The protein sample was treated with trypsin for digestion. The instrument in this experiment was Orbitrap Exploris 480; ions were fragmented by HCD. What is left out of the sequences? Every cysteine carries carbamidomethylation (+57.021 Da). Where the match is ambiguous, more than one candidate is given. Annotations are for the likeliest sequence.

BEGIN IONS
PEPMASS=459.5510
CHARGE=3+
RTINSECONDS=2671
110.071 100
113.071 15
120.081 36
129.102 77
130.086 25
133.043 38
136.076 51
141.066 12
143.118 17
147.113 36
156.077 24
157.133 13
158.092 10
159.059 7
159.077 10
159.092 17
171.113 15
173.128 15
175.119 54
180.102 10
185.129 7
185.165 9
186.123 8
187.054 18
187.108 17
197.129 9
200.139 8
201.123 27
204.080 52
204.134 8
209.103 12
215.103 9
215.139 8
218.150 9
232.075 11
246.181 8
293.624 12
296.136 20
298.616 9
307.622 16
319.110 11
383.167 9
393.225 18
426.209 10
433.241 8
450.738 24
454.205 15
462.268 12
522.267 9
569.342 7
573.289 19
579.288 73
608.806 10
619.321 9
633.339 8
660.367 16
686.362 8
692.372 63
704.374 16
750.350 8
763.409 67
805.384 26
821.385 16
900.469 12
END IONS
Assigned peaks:
y1 +R: 175.119
y3 +AF: 393.225
y4 +E: 522.267
y5 +G: 579.288
y6 +I: 692.372
y7 +A: 763.409
y8 +H: 900.469
y8²⁺: 450.738
y11²⁺ +SGT: 573.289
y12²⁺ +A: 608.806
b2 +CA: 232.075
b3 +S: 319.110
b6²⁺ +GTH: 307.622
y1-NH3: 158.092
b6-H2O²⁺: 298.616
a1: 133.043
a2: 204.080
int(AS-H2O): 141.066
int(IG-CO): 143.118
int(AI-CO): 157.133
int(AS): 159.077
int(IG): 171.113
int(AI): 185.129
int(HA): 209.103
int(GTH): 296.136
int(SGTH): 383.167
imm H: 110.071
imm F: 120.081
Peptide: CASGTHAIGEAFR [99%]
Error: +0.6 ppm
Share of listed intensity explained: 56%
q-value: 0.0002
Observed mass: 1375.631 Da
Order not fixed by the main ion series: G4-T5, A11-F12